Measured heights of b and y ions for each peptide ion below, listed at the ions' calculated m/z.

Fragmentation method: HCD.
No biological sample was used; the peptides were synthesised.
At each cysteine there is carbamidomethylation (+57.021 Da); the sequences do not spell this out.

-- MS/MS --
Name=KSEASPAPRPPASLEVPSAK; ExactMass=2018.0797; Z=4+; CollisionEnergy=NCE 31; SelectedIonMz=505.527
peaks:
[147.113, 50] y1
[201.621, 140] y4^2+
[216.134, 30] b2
[218.150, 100] y2
[251.155, 20] y5^2+
[300.653, 80] b6^2+
[305.182, 100] y3
[308.835, 20] b9^3+
[336.172, 20] b7^2+
[341.186, 20] b10^3+
[345.177, 20] b3
[372.219, 20] y7^2+
[402.235, 999] y4
[416.214, 80] b4
[462.749, 40] b9^2+
[501.303, 300] y5
[503.246, 490] b5
[506.288, 60] y15^3+
[511.275, 50] b10^2+
[548.306, 10] y11^2+
[595.320, 250] b12^2+
[600.299, 10] b6
[626.356, 20] y12^2+
[630.346, 709] y6
[638.836, 719] b13^2+
[671.336, 40] b7
[674.883, 759] y13^2+
[695.378, 250] b14^2+
[710.401, 60] y14^2+
[743.430, 60] y7
[758.928, 90] y15^2+
[759.899, 360] b15^2+
[809.433, 20] b16^2+
[830.462, 50] y8
[924.490, 10] b9
[1095.604, 40] y11

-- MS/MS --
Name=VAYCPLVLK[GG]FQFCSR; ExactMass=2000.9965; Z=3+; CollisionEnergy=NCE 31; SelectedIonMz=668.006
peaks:
[171.113, 260] b2
[175.119, 40] y1
[262.151, 70] y2
[334.176, 120] b3
[422.182, 120] y3
[422.692, 10] y6^2+
[494.207, 70] b4
[543.761, 120] y7^2+
[569.250, 320] y4
[591.260, 20] b5
[600.303, 130] y8^2+
[649.837, 80] y9^2+
[697.309, 290] y5
[704.344, 80] b6
[706.379, 40] y10^2+
[754.906, 999] y11^2+
[803.412, 50] b7
[834.921, 240] y12^2+
[844.377, 579] y6
[916.453, 70] y13^2+
[951.971, 30] y14^2+
[1086.515, 270] y7
[1199.599, 330] y8
[1298.667, 130] y9
[1411.751, 30] y10
[1508.804, 110] y11

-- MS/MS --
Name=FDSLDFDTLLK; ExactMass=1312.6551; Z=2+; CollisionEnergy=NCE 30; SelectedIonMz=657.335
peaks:
[147.113, 100] y1
[260.197, 120] y2
[263.103, 759] b2
[350.135, 370] b3
[373.281, 70] y3
[463.219, 20] b4
[474.329, 150] y4
[578.246, 50] b5
[589.356, 140] y5
[736.424, 360] y6
[851.451, 999] y7
[964.535, 280] y8
[1051.567, 799] y9
[1166.594, 290] y10

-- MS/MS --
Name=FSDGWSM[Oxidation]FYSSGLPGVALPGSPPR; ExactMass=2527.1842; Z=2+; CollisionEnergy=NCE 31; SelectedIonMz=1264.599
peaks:
[175.119, 40] y1
[272.172, 20] y2
[369.224, 210] y3
[407.156, 20] b4
[456.257, 30] y4
[513.278, 40] y5
[593.235, 30] b5
[610.331, 779] y6
[680.267, 30] b6
[723.415, 180] y7
[794.452, 210] y8
[827.303, 30] b7
[893.520, 20] y9
[950.542, 40] y10
[974.371, 40] b8
[1047.595, 999] y11
[1137.435, 20] b9
[1160.679, 60] y12
[1217.700, 140] y13
[1224.467, 10] b10
[1304.732, 150] y14
[1368.520, 20] b12
[1391.764, 280] y15
[1481.604, 30] b13
[1554.828, 170] y16
[1701.896, 80] y17
[1848.931, 20] y18
[1935.963, 20] y19

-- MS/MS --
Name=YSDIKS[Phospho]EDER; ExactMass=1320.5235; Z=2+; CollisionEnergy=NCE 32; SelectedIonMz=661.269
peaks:
[175.119, 340] y1
[251.103, 130] b2
[304.162, 999] y2
[366.130, 749] b3
[419.188, 120] y3
[422.166, 170] y6^2+
[478.708, 360] y7^2+
[479.214, 290] b4
[536.221, 120] y8^2+
[548.231, 190] y4
[579.737, 300] y9^2+
[715.229, 310] y5
[843.324, 140] y6

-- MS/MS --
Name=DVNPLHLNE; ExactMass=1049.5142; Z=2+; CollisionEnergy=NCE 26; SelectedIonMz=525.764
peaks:
[148.060, 130] y1
[215.103, 719] b2
[262.103, 60] y2
[329.146, 320] b3
[361.695, 120] y6^2+
[375.187, 30] y3
[418.717, 370] y7^2+
[426.198, 20] b4
[452.238, 10] b8^2+
[468.251, 20] y8^2+
[512.246, 160] y4
[625.330, 60] y5
[676.341, 30] b6
[722.383, 999] y6
[836.426, 859] y7
[903.468, 70] b8

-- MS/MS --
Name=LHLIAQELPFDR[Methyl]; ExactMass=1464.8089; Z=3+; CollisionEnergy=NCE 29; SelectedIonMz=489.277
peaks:
[189.135, 100] y1
[251.150, 60] b2
[274.645, 310] y4^2+
[338.711, 30] b6^2+
[364.234, 130] b3
[451.230, 90] y3
[477.318, 100] b4
[548.283, 999] y4
[548.355, 70] b5
[661.367, 60] y5
[676.414, 120] b6
[790.409, 60] y6
[805.457, 370] b7
[918.541, 20] b8

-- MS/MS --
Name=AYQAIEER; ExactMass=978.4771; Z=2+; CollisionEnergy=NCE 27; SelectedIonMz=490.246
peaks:
[175.119, 70] y1
[235.108, 270] b2
[273.648, 40] y4^2+
[304.162, 180] y2
[363.166, 210] b3
[373.196, 100] y6^2+
[433.204, 310] y3
[434.203, 150] b4
[454.727, 60] y7^2+
[546.288, 360] y4
[547.287, 80] b5
[617.325, 999] y5
[745.384, 849] y6
[908.447, 20] y7

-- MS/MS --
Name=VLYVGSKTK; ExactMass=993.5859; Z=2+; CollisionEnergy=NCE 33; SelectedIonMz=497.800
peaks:
[147.113, 40] y1
[213.160, 460] b2
[248.160, 80] y2
[310.192, 20] y6^2+
[391.724, 90] y7^2+
[448.266, 60] y8^2+
[463.287, 80] y4
[520.309, 749] y5
[619.377, 569] y6
[782.441, 999] y7
[895.525, 150] y8